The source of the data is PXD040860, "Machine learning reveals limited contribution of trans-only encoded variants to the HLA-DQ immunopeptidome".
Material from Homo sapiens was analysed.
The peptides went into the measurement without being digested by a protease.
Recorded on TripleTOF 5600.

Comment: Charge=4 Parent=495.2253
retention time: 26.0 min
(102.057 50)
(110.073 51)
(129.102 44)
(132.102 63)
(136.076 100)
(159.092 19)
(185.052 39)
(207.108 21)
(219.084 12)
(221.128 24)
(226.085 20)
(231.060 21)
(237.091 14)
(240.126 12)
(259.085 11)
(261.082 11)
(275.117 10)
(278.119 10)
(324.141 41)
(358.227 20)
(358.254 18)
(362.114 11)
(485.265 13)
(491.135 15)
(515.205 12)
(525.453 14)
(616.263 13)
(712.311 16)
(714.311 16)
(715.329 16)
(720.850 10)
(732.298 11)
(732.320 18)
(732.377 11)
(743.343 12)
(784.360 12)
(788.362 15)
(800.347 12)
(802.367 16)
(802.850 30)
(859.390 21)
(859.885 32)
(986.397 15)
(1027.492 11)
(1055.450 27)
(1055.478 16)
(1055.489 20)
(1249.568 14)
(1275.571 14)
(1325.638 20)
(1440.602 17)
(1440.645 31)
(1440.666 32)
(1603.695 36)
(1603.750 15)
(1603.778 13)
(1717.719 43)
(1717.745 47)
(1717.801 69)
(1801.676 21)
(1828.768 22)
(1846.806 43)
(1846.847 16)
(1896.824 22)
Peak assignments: [(132.102, "y1"), (231.060, "b2"), (362.114, "b3"), (491.135, "b4"), (732.320, "b6"), (1055.450, "b8"), (1440.645, "b11"), (720.850, "b11(2+)"), (1603.695, "b12"), (802.367, "b12(2+)"), (1717.745, "b13"), (859.390, "b13(2+)"), (1846.806, "b14"), (616.263, "b14(3+)"), (714.311, "b6-H2O"), (1275.571, "b10-H2O"), (712.311, "b11-NH3(2+)"), (1828.768, "b14-H2O"), (278.119, "internal YN"), (324.141, "internal WH"), (102.057, "imm E"), (110.073, "imm H"), (136.076, "imm Y"), (159.092, "imm W"), (859.885, "b13(2+) M+1")]
Hits:
1. DDMEKIWHHTFYNEL, probability 0.99
PTMs: none
Elemental formula: C90H124N22O27S
Mass error: -0.3 ppm
Intensity explained: 50%
Cleavages seen: 9 of 14
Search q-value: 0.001